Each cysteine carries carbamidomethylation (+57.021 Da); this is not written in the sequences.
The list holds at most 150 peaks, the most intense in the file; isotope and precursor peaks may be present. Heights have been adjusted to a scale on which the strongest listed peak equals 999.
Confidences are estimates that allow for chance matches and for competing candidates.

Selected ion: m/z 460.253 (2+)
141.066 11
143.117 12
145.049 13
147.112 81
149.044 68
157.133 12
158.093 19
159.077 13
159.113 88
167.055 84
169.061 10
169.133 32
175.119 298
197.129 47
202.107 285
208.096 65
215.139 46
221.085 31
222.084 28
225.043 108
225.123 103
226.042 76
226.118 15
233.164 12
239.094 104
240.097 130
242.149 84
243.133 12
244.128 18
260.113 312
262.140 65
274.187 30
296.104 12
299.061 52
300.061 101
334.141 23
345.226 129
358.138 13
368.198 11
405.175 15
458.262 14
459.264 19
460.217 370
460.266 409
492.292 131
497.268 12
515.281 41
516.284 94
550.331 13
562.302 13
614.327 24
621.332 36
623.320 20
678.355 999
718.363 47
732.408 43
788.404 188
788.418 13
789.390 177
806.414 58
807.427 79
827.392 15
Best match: LQGEFAVR (0.99)
Calculated monoisotopic mass: 918.4923 Da | Matched intensity: 42% | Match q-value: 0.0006 | Protein: Dynein heavy chain, cytoplasmic (dhc-1, Q19020) | Residues the ladder does not order: none
What each peak is: y1 (175.12) | y2 (274.19) | y3 (345.23) | y4 (492.29) | y5 (621.33) | y6 (678.36) | y7 (806.41) | b2 (242.15) | y1-NH3 (158.09) | y7-H2O (788.40) | y7-NH3 (789.39) | b2-NH3 (225.12) | int. GEF (334.14) | int. GEFA (405.18)

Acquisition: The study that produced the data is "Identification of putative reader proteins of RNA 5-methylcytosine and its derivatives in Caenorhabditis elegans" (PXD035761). This one is from Caenorhabditis elegans. Conditions of this sample: material: whole worm lysate, RNA bait pulldown; time: gravid adult; medium: NGM plates with E. coli HB101. Enzyme: trypsin. Mass spectrometer: Q Exactive. Fragment peaks have been charge-reduced to 1+ wherever their charge could be determined.